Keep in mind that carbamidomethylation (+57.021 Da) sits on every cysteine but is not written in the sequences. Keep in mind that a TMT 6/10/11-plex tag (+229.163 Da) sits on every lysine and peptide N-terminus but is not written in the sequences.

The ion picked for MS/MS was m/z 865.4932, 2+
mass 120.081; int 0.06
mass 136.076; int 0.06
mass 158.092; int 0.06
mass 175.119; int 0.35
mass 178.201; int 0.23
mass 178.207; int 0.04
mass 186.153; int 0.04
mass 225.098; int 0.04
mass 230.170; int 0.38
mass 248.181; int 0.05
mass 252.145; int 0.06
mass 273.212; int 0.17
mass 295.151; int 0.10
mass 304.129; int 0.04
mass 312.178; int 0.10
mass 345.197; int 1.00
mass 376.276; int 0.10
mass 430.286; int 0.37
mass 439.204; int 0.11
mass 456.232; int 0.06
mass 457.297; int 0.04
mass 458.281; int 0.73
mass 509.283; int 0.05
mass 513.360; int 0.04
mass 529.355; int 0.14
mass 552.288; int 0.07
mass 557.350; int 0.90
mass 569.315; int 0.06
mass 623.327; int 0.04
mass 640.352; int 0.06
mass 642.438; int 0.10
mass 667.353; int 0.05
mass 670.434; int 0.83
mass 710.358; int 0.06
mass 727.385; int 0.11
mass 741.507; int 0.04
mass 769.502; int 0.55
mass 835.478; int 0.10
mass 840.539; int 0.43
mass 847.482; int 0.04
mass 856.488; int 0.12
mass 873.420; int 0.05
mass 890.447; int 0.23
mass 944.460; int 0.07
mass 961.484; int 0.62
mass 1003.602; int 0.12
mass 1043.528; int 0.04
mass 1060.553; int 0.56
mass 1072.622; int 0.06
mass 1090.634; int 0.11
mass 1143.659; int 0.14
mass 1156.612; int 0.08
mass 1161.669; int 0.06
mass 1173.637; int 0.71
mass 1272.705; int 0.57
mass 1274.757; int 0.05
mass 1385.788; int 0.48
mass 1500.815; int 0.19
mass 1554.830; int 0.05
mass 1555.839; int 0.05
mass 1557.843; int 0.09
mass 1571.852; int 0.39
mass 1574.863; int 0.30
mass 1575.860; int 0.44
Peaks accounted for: 175.119: y1 +R, 312.178: y2 +H, 456.232: y4 +GS, 569.315: y5 +L, 640.352: y6 +A, 727.385: y7 +S, 890.447: y8 +Y, 961.484: y9 +A, 1060.553: y10 +V, 1173.637: y11 +L, 1272.705: y12 +V, 1385.788: y13 +I, 345.197: b1 +D, 458.281: b2 +I, 557.350: b3 +V, 670.434: b4 +L, 769.502: b5 +V, 840.539: b6 +A, 1003.602: b7 +Y, 1090.634: b8 +S, 1161.669: b9 +A, 1274.757: b10 +L, 158.092: y1-17, 295.151: y2-17, 439.204: y4-17, 552.288: y5-17, 623.327: y6-17, 710.358: y7-17, 873.420: y8-17, 944.460: y9-17, 1043.528: y10-17, 1156.612: y11-17, 1072.622: b8-18, 1143.659: b9-18, 430.286: a2, 529.355: a3, 642.438: a4, 741.507: a5, 856.488: parent-18(2+), 225.098: int. SH, 136.076: imm. Y, 230.170: intact tag
Top hit: DIVLVAYSALGSHR (near certain, 99%)
Mods: only the fixed ones | Theoretical neutral mass: 1728.9726 Da | Mass error: -0.4 ppm | Intensity explained: 80% | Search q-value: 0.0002 | Species: Mus musculus | Observed mass: 1728.972 Da

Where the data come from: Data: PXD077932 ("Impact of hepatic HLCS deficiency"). Organism: Mus musculus. The digesting enzyme was trypsin. MS/MS on Orbitrap Fusion Lumos, fragmentation by HCD.